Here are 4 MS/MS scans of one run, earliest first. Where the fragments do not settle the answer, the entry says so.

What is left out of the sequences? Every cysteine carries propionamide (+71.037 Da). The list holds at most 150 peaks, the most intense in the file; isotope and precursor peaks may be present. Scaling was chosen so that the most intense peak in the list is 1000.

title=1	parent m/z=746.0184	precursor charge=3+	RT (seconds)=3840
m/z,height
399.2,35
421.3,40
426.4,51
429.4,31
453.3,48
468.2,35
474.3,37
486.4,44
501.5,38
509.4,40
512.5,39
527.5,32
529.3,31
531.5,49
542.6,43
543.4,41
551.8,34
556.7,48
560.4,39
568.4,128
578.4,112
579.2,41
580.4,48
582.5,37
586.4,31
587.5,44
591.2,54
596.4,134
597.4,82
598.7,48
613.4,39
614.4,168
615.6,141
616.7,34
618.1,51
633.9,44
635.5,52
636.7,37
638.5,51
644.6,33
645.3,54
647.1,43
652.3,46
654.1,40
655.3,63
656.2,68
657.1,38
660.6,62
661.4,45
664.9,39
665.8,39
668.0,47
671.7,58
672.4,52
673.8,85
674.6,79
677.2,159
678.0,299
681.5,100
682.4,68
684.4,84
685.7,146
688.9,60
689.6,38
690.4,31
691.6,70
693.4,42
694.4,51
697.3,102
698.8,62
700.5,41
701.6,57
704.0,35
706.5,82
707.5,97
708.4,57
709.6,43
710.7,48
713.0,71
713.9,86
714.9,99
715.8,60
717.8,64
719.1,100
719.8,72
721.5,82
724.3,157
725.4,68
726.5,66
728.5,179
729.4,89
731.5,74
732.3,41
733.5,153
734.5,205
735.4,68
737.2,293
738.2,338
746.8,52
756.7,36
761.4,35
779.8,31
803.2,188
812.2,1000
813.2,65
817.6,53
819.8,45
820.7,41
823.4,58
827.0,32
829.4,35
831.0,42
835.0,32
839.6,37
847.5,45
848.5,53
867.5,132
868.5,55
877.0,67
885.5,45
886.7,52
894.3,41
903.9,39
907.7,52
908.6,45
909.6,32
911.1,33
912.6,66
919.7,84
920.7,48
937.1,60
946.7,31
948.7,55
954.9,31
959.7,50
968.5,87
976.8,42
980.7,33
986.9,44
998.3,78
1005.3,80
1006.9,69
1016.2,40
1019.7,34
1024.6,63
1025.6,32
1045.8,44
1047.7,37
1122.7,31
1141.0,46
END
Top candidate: STPLSQPSAN[Deamidated]GVQTEGLDYDR - 0.85 or STPLSQPSANGVQ[Deamidated]TEGLDYDR - 0.15
Mods: deamidation on N10
Matched intensity: 24%
Explained peaks (best match): y3 (453.3), b5 (486.4), y4 (568.4), b6-H2O (596.4), b6 (614.4), y5 (681.5), y12++ (684.4), b14++ (685.7), y6 (738.2), y15++ (812.2), y7 (867.5), y7 M+1 (868.5), y17++ (919.7), y8 (968.5)

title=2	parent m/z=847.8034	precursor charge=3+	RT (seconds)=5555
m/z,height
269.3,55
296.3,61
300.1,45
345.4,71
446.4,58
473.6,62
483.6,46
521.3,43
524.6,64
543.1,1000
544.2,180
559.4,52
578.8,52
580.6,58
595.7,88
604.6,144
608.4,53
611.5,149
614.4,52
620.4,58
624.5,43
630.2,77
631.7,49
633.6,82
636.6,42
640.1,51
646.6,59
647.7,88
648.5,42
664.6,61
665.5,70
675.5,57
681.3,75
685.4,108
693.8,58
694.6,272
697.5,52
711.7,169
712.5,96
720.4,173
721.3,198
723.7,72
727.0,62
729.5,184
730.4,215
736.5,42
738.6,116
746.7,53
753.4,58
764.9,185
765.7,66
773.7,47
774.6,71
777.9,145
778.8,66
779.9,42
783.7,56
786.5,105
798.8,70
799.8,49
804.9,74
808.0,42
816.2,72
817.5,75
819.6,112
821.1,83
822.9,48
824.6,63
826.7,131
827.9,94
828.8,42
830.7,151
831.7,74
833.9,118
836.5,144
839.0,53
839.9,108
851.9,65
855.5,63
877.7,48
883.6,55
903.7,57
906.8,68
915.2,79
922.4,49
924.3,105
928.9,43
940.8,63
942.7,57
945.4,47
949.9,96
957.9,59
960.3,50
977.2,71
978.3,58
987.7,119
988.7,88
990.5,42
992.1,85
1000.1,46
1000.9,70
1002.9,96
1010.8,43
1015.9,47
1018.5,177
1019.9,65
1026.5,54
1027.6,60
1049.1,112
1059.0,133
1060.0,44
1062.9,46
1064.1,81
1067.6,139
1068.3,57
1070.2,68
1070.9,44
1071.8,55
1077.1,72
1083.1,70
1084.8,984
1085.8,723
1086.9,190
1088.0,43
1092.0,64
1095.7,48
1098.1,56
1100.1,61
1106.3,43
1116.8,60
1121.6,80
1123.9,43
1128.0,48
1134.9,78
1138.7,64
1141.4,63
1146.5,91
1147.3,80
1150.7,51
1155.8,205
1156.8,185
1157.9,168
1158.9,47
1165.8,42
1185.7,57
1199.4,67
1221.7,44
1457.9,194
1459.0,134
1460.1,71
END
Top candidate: YSPQGLKPVVSTEAPPIIFATPTK - 0.99
Mods: none
Matched intensity: 30%
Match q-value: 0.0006
Explained peaks: y3 (345.4), y4 (446.4), y10++ (543.1), y6 (664.6), b14++ (729.5), y22+++ (764.9), b7 (774.6), y15++ (786.5), b16++ (826.7), y9 (987.7), y9 M+1 (988.7), y10 (1084.8), y10 M+1 (1085.8), y22++ (1146.5), y11 (1155.8), b14 (1457.9), b14 M+1 (1459.0)

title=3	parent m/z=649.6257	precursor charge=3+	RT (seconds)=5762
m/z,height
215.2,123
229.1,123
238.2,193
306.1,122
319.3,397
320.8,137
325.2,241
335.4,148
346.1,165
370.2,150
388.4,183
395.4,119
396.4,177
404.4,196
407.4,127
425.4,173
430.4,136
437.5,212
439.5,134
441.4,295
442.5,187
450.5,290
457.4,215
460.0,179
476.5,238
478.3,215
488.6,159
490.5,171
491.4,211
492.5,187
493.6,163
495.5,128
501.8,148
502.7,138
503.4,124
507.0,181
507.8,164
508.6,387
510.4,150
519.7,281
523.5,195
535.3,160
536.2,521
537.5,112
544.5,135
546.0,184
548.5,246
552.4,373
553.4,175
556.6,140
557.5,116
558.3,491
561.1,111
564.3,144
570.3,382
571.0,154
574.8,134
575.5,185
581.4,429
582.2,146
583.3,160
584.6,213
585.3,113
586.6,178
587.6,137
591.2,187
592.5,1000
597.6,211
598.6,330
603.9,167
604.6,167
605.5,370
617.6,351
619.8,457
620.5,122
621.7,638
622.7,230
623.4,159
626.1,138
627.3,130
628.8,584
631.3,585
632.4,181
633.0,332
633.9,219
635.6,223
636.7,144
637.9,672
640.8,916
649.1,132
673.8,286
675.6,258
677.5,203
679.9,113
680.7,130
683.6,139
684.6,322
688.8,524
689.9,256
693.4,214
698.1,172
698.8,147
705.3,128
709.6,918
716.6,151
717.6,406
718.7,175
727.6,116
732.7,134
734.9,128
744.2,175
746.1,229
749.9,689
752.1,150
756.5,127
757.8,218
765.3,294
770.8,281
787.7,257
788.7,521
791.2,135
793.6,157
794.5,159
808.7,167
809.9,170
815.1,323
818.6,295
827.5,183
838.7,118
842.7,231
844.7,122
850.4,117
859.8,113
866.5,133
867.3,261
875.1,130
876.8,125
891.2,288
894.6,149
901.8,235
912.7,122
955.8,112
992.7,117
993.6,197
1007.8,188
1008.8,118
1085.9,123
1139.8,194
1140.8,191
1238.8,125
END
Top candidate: GDGQVNYEEFVQMMTAK - 0.75 or something unlisted - 0.25
Explained peaks: y3 (319.3), y4 (450.5), b5 (457.4), b10++ (570.3), y5 (581.4), y5 M+1 (582.2), b11++ (619.8), y11++ (688.8), y6 (709.6), y12++ (746.1), b14++ (815.1)

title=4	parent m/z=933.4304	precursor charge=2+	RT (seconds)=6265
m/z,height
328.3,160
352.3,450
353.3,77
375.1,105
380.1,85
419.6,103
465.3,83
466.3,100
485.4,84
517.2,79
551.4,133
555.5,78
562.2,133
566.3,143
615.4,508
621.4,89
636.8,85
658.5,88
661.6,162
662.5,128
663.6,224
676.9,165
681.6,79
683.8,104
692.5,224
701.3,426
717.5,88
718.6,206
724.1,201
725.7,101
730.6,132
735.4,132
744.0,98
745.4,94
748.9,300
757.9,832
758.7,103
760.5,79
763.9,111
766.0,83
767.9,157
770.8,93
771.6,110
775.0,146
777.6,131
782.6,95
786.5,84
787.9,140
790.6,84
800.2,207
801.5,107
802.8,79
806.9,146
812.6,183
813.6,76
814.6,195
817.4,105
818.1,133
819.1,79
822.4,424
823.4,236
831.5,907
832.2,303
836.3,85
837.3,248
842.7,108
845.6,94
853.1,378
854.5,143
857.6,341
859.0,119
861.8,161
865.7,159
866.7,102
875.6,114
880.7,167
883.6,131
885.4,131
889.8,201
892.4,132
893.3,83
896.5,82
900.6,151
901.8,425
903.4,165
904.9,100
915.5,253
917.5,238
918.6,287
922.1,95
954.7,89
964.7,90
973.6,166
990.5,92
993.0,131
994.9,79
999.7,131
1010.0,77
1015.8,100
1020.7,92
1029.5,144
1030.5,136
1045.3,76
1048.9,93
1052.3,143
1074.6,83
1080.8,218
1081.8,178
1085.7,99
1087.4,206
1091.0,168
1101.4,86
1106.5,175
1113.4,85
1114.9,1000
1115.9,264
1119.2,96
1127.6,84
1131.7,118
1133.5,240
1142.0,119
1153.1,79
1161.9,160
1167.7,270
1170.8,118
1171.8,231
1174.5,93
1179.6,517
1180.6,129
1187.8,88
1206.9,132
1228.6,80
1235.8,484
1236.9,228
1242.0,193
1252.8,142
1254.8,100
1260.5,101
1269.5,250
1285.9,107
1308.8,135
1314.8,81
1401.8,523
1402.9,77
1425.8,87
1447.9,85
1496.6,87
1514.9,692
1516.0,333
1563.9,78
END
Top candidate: M[Oxidation]RDPVSSQYSSFLFW - 0.99
Mods: oxidation on M1
Matched intensity: 20%
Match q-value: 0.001
Explained peaks: y2 (352.3), y2 M+1 (353.3), y3 (465.3), b5 (615.4), y5-H2O (681.6), b13++ (757.9), y6 (786.5), b14++ (831.5), b8 (917.5), b10 (1167.7), b11 (1254.8), b12 (1401.8), b12 M+1 (1402.9), y12 (1447.9), b13 (1514.9), b13 M+1 (1516.0)

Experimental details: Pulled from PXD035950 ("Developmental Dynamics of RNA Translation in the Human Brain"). The sample material stems from Homo sapiens. Sample details: material: neurons. Proteins were proteolysed with trypsin. Spectra were acquired by CID fragmentation; the instrument was LTQ Orbitrap Velos. Fragment m/z values are accurate only to about 0.5.